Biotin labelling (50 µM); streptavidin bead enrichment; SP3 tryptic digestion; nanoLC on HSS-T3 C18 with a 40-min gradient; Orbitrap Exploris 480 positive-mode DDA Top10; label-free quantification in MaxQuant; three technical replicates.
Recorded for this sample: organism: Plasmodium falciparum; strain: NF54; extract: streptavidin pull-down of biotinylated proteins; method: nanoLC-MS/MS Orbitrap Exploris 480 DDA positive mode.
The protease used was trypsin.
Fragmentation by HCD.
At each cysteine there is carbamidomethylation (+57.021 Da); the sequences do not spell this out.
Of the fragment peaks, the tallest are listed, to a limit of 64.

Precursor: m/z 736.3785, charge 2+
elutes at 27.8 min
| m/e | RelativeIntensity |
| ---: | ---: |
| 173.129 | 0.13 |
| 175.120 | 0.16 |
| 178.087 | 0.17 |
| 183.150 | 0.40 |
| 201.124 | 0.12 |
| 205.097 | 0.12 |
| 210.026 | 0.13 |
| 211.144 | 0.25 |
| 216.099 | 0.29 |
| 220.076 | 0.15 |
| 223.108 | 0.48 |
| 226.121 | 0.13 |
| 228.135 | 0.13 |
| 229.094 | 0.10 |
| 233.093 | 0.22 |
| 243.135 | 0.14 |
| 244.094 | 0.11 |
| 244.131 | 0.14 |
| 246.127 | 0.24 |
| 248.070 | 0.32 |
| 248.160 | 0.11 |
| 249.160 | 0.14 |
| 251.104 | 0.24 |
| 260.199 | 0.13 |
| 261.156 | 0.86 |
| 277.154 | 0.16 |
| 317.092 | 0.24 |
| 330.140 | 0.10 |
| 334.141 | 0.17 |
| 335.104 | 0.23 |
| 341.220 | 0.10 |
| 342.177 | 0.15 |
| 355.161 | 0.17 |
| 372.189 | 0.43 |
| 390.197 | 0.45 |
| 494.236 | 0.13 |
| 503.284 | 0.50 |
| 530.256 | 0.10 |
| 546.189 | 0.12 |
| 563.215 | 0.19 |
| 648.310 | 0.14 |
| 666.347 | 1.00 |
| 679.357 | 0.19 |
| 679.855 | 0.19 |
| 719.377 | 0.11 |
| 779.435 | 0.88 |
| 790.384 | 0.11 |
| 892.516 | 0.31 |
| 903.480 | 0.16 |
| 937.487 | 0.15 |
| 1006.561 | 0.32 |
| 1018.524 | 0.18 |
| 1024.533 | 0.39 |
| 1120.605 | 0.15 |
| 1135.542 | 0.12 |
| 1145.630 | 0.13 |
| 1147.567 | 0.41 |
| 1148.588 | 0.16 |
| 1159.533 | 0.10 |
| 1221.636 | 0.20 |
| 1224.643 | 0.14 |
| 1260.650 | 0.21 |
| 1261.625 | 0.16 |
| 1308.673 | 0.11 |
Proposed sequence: YSTNNLIYIENK
Est. probability: 0.99
Next best: n/a
Calculated monoisotopic mass: 1470.7355 Da
Mass error: +4.7 ppm
Share of listed intensity explained: 55%
Bond coverage: 10 of 11
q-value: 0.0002
Neutral mass: 1470.742 Da
Interpreted peaks: 216.099 int(TN), 223.108 a2, 228.135 int(NL), 229.094 int(NN), 233.093 b2-H2O, 243.135 int(IE), 244.094 int(EN), 244.131 y2-NH3, 249.160 int(IY-CO), 251.104 b2, 261.156 y2, 277.154 int(IY), 330.140 int(TNN), 334.141 b3-H2O, 341.220 int(NLI), 342.177 int(NNL), 372.189 y3-H2O, 390.197 y3, 503.284 y4, 563.215 b5-NH3, 666.347 y5, 779.435 y6, 892.516 y7, 1006.561 y8, 1120.605 y9, 1221.636 y10, 1308.673 y11